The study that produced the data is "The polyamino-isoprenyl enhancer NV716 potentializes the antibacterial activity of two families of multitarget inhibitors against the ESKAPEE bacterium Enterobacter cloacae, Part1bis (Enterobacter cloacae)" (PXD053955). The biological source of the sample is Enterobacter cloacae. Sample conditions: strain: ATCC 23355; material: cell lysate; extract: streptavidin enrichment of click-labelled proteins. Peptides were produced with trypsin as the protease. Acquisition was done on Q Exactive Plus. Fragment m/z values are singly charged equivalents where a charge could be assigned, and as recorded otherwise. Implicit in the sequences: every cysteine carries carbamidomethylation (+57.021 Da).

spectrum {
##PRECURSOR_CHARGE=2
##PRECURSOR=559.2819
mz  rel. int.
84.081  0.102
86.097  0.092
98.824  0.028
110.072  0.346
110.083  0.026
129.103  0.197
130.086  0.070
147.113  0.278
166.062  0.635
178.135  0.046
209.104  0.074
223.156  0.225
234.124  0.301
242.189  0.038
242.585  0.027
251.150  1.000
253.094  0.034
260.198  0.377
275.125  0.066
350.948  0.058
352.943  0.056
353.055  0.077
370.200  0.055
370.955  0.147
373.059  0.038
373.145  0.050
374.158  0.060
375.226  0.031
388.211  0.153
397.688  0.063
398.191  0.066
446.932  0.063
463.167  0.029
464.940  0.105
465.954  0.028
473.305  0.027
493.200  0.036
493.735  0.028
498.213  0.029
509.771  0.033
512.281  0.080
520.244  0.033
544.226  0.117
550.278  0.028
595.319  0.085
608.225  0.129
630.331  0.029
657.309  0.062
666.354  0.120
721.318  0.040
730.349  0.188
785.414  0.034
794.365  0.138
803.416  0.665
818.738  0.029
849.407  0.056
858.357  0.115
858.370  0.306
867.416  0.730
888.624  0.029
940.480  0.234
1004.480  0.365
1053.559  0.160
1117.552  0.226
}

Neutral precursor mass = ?
The m/z less the proton mass (1.00728), all multiplied by 2, is 1116.549 Da.

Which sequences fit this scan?
  IHHAM[Oxidation]HDLK (confidence 99%)

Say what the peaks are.
K-NH3 immonium = 84.08; L/I immonium = 86.10; H immonium = 110.07; y1-H2O = 129.10; y1-NH3 = 130.09; y1 = 147.11; int(HA) = 209.10; a2 = 223.16; y2-H2O = 242.19; b2 = 251.15; int(HD) = 253.09; y2 = 260.20; int(HH) = 275.13; b3-H2O = 370.20; y3 = 375.23; b3 = 388.21; int(HHAM[Oxidation]) = 493.20; y8-H2O^2+ = 493.74; y4 = 512.28; precursor-H2O^2+ = 550.28; y5-CH4SO = 595.32; y6-CH4SO = 666.35; y7-CH4SO = 803.42; y7-H2O = 849.41; b7 = 858.37; y7 = 867.42; y8-CH4SO = 940.48; y8 = 1004.48